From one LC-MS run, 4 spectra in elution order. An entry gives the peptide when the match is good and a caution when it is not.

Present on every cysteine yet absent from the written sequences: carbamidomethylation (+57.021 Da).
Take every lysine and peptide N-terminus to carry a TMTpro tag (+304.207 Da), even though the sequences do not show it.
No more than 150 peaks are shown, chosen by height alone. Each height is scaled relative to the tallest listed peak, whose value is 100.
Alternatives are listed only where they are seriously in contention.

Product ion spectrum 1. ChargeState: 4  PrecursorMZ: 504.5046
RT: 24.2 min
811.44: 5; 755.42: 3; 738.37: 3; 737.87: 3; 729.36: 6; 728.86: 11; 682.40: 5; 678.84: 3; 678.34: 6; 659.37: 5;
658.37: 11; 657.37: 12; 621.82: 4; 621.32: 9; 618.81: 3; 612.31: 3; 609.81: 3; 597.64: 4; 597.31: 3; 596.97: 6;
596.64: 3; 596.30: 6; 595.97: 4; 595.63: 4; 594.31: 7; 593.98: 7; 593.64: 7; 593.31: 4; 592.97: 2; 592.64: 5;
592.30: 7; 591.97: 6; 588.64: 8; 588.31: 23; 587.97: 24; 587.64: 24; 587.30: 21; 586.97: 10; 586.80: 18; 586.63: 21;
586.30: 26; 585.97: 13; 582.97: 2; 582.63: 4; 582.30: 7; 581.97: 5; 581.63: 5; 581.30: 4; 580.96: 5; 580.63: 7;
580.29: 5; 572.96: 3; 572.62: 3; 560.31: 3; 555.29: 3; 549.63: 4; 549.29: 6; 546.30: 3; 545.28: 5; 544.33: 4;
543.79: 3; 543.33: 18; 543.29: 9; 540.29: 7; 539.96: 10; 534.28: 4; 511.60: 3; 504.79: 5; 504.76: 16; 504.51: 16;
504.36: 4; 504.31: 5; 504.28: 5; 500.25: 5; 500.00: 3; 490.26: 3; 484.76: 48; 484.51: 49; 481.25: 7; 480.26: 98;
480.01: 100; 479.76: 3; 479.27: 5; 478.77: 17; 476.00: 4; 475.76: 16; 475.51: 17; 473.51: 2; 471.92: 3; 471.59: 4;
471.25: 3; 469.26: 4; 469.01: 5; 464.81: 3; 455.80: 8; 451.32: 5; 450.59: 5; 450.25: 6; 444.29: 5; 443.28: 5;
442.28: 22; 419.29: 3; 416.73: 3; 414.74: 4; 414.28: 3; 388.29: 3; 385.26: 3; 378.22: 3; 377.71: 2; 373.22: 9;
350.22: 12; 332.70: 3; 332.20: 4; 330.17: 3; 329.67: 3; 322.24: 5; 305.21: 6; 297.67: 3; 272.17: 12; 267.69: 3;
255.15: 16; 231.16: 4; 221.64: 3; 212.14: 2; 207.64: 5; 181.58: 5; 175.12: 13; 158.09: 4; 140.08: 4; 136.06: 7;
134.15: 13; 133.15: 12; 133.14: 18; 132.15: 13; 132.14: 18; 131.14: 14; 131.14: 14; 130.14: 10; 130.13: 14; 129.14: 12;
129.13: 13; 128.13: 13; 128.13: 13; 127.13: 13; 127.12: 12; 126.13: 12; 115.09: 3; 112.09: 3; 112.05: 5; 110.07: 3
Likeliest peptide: RTNS[Phospho]SEQERTGLPR, more likely than not; RTNSS[Phospho]EQERTGLPR, less likely
The doubt is over which residue is modified.
Protein: WD repeat-containing protein 37 (Wdr37, Q8CBE3)
Assigned peaks (best match): 112.09 immonium R-17, 126.13 tag reporter, 127.12 tag reporter, 127.13 tag reporter, 128.13 tag reporter, 128.13 tag reporter, 129.13 tag reporter, 129.14 tag reporter, 130.13 tag reporter, 130.14 tag reporter, 131.14 tag reporter, 131.14 tag reporter, 132.14 tag reporter, 132.15 tag reporter, 133.14 tag reporter, 133.15 tag reporter, 134.15 tag reporter, 158.09 y1-17, 175.12 y1, 221.64 y4(2+), 231.16 b1(2+), 255.15 y2-17, 272.17 y2, 305.21 intact tag, 350.22 y6(2+), 373.22 b4-98(2+), 385.26 y3, 414.74 y7(2+), 416.73 b5-98(2+), 442.28 y4, 443.28 y4+i, 478.77 y8(2+), 479.27 y8(2+)+i, 480.01 prec-98(4+), 480.26 prec-98(4+)+i, 481.25 b6-98(2+), 500.00 prec-18(4+), 500.25 prec-17(4+), 504.51 prec(4+), 504.76 prec(4+)+i, 534.28 y9-18(2+), 543.29 y9(2+), 543.33 y5, 543.79 y9(2+)+i, 544.33 y5+i, 545.28 b7-98(2+), 609.81 b8-98(2+), 621.32 y11-98(2+), 621.82 y11-98(2+)+i, 678.34 y12-98(2+), 678.84 y12-98(2+)+i, 682.40 y6-17, 728.86 y13-98(2+), 729.36 y13-98(2+)+i, 811.44 y7-17

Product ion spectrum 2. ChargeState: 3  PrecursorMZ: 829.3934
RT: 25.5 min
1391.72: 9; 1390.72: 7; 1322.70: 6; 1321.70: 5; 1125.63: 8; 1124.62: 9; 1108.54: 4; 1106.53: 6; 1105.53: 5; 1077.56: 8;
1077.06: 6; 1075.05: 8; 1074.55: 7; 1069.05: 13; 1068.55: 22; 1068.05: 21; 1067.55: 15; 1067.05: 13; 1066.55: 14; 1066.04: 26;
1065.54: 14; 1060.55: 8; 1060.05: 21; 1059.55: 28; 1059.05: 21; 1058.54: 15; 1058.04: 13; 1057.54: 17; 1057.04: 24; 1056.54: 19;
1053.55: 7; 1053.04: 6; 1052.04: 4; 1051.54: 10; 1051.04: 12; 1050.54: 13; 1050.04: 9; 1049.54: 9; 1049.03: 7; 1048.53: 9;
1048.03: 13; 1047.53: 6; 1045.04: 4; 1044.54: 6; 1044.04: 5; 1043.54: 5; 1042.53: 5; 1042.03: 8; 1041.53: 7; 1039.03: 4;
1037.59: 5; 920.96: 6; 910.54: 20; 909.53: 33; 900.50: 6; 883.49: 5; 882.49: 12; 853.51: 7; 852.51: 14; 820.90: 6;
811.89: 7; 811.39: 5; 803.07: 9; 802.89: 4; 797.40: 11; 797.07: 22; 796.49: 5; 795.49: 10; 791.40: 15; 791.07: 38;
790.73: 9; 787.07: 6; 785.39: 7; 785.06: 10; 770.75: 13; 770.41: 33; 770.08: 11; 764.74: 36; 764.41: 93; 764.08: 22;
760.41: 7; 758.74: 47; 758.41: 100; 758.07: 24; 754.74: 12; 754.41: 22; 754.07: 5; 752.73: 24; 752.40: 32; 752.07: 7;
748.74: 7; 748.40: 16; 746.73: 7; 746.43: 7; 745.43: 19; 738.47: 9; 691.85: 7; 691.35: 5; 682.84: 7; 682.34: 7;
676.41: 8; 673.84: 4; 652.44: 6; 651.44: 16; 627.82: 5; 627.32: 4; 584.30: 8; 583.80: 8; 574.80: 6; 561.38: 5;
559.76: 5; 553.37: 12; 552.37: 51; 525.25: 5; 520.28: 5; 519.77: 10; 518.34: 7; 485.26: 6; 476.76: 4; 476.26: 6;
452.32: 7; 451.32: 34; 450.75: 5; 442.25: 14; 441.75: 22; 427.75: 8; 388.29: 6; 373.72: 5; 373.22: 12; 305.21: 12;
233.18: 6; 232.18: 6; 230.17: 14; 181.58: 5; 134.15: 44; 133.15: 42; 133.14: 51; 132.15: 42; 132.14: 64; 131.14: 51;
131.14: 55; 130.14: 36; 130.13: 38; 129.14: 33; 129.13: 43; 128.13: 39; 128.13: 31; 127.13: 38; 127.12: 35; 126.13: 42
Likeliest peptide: GRASS[Phospho]HSSQS[Phospho]QGGGSVTK, less likely; GRASSHS[Phospho]SQS[Phospho]QGGGSVTK, less likely; GRASS[Phospho]HS[Phospho]SQSQGGGSVTK, less likely; GRASS[Phospho]HSS[Phospho]QSQGGGSVTK, less likely
The doubt is over which residue is modified.
Protein: Prelamin-A/C (Lmna, P48678)
Assigned peaks (best match): 126.13 tag reporter, 127.12 tag reporter, 127.13 tag reporter, 128.13 tag reporter, 128.13 tag reporter, 129.13 tag reporter, 129.14 tag reporter, 130.13 tag reporter, 130.14 tag reporter, 131.14 tag reporter, 131.14 tag reporter, 132.14 tag reporter, 132.15 tag reporter, 133.14 tag reporter, 133.15 tag reporter, 134.15 tag reporter, 305.21 intact tag, 373.22 b5-98(2+), 373.72 b5-98(2+)+i, 441.75 b6-98(2+), 442.25 b6-98(2+)+i, 451.32 y1, 452.32 y1+i, 485.26 b7-98(2+), 518.34 b2, 525.25 b7-18(2+), 552.37 y2, 553.37 y2+i, 561.38 a3, 651.44 y3, 652.44 y3+i, 676.41 b4, 738.47 y4, 745.43 b5-98, 746.43 b5-98+i, 795.49 y5, 796.49 y5+i, 852.51 y6, 853.51 y6+i, 882.49 b6-98, 883.49 b6-98+i, 909.53 y7, 910.54 y7+i, 1037.59 y8, 1321.70 y11-98, 1322.70 y11-98+i

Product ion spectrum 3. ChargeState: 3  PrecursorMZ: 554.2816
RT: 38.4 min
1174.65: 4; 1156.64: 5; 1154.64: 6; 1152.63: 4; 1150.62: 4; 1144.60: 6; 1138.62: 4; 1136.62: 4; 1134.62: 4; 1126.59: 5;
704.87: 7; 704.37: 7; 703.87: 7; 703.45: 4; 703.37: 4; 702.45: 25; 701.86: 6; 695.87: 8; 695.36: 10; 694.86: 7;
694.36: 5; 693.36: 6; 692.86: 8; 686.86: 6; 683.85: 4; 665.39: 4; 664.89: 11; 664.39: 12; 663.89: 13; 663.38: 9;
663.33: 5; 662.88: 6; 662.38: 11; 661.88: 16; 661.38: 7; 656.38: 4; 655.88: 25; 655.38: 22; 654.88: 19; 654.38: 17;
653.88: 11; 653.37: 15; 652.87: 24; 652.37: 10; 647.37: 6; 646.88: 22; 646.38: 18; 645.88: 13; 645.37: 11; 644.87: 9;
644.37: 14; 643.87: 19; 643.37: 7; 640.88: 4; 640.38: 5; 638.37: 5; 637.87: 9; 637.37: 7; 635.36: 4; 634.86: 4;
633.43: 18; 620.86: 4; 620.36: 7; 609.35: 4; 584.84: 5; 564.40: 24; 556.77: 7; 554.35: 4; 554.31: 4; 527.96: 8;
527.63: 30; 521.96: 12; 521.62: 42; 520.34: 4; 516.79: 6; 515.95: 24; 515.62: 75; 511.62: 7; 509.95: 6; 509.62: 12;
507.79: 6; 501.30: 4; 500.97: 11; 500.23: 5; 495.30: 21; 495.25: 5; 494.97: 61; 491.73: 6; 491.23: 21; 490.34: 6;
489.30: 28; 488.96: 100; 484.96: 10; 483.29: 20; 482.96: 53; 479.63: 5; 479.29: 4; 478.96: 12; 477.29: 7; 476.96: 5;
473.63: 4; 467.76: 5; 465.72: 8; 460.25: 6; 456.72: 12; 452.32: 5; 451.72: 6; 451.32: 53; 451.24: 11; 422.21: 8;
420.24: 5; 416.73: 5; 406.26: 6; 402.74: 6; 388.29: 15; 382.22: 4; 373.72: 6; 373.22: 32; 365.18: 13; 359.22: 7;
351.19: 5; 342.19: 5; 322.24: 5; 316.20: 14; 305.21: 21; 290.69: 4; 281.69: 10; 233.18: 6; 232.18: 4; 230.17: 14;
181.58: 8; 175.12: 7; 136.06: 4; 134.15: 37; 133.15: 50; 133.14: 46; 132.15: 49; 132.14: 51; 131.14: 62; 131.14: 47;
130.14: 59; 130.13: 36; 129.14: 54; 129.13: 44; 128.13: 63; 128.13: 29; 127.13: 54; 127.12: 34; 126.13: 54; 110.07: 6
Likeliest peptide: TRS[Phospho]NSS[Phospho]LK, highly likely
Modifications: phosphorylation on S3 and phosphorylation on S6 | Calculated monoisotopic mass: 1659.8243 Da | Share of listed intensity explained: 46% | Backbone bonds with an ion: 7 of 7 | Protein: Protein furry homolog (Fry, E9Q8I9)
Assigned peaks: 126.13 tag reporter, 127.12 tag reporter, 127.13 tag reporter, 128.13 tag reporter, 128.13 tag reporter, 129.13 tag reporter, 129.14 tag reporter, 130.13 tag reporter, 130.14 tag reporter, 131.14 tag reporter, 131.14 tag reporter, 132.14 tag reporter, 132.15 tag reporter, 133.14 tag reporter, 133.15 tag reporter, 134.15 tag reporter, 281.69 b2(2+), 305.21 intact tag, 316.20 b3-98(2+), 365.18 b3(2+), 373.22 b4-98(2+), 373.72 b4-98(2+)+i, 406.26 b1, 416.73 b5-98(2+), 422.21 b4(2+), 451.32 y1, 452.32 y1+i, 456.72 b5-18(2+), 465.72 b5(2+), 500.23 b6-98(2+), 521.62 prec-98(3+), 521.96 prec-98(3+)+i, 556.77 b7-98(2+), 564.40 y2, 633.43 y3-98

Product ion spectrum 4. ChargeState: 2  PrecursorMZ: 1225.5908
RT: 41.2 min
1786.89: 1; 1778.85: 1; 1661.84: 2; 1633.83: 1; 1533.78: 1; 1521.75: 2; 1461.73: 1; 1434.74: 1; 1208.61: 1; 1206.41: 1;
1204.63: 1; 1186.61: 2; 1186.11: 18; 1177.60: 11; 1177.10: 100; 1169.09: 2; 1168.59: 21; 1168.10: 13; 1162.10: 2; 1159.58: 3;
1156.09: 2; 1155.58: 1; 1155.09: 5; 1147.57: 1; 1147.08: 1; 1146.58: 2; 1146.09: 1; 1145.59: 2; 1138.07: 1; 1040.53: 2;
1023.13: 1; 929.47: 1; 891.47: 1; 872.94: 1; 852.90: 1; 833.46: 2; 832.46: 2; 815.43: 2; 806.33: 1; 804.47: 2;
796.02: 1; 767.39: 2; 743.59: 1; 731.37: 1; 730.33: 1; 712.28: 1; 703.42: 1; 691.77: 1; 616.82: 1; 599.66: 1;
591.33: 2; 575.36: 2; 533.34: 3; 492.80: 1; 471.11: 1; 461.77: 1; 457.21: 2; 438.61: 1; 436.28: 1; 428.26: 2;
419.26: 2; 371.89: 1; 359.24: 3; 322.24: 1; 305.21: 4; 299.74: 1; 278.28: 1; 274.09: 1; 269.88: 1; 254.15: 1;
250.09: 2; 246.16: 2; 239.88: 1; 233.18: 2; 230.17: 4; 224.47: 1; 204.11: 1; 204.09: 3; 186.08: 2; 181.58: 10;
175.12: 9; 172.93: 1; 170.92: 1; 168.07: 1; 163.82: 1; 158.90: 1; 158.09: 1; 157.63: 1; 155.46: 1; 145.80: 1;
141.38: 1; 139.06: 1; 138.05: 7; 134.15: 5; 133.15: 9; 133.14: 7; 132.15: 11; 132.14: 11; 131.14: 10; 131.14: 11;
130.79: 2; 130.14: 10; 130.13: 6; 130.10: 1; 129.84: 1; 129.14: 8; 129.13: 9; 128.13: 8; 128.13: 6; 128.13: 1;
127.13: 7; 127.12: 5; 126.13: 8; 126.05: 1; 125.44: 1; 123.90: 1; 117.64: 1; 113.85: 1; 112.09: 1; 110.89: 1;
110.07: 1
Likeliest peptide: NRQENAQSSAAAQTYS[Phospho]LAR, highly likely
Modifications: phosphorylation on S16 | Calculated monoisotopic mass: 2449.1672 Da | Share of listed intensity explained: 38% | Backbone bonds with an ion: 9 of 18 | Protein: Linker for activation of T-cells family member 2 (Lat2, Q9JHL0)
Assigned peaks: 112.09 immonium R-17, 126.13 tag reporter, 127.12 tag reporter, 127.13 tag reporter, 128.13 tag reporter, 128.13 tag reporter, 128.13 tag reporter, 129.13 tag reporter, 129.14 tag reporter, 130.13 tag reporter, 130.14 tag reporter, 131.14 tag reporter, 131.14 tag reporter, 132.14 tag reporter, 132.15 tag reporter, 133.14 tag reporter, 133.15 tag reporter, 134.15 tag reporter, 158.09 y1-17, 175.12 y1, 246.16 y2, 305.21 intact tag, 359.24 y3, 419.26 b1, 428.26 y4-98, 575.36 b2, 591.33 y5-98, 703.42 b3, 731.37 b11(2+), 804.47 a4, 815.43 b4-17, 832.46 b4, 833.46 b4+i, 891.47 y8-98, 929.47 b5-17, 1145.59 b7, 1461.73 b11

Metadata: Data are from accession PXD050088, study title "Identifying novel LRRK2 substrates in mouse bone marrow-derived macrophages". The origin of the sample is Mus musculus. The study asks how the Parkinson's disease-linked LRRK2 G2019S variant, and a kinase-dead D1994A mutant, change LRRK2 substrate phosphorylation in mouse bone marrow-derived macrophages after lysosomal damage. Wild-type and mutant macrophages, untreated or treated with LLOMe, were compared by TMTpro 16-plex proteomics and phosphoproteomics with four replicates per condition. Conditions of this sample: material: bone marrow-derived macrophages. Protein cleavage by trypsin. Fragment spectra were generated by HCD and measured on Orbitrap Eclipse.